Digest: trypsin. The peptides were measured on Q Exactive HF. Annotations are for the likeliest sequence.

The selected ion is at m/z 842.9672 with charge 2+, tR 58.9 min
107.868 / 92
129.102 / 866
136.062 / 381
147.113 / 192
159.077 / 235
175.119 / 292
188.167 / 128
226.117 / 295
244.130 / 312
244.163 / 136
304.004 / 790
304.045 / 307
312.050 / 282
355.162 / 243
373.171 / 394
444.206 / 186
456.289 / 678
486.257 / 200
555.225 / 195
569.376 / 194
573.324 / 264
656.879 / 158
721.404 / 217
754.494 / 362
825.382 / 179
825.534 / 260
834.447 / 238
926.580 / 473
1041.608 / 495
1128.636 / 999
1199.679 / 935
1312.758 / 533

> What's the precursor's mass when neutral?
It comes to 1683.920 Da, via (m/z − 1.00728) × 2.

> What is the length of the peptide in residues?
It has 16 residues.

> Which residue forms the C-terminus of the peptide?
R, arginine.

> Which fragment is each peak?
175.119 y(1), 456.289 y(4), 569.376 y(5), 754.494 y(7), 825.534 y(8), 926.580 y(9), 1041.608 y(10), 1128.636 y(11), 1199.679 y(12), 1312.758 y(13), 656.879 y(13)++, 721.404 y(14)++, 244.130 b(2), 373.171 b(3), 486.257 b(4), 226.117 b(2)-H2O, 355.162 b(3)-H2O, 834.447 p-NH3++, 159.077 int(AS)

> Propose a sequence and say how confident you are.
{"DKELASDTAGKLPAIR": "confident, 99%"}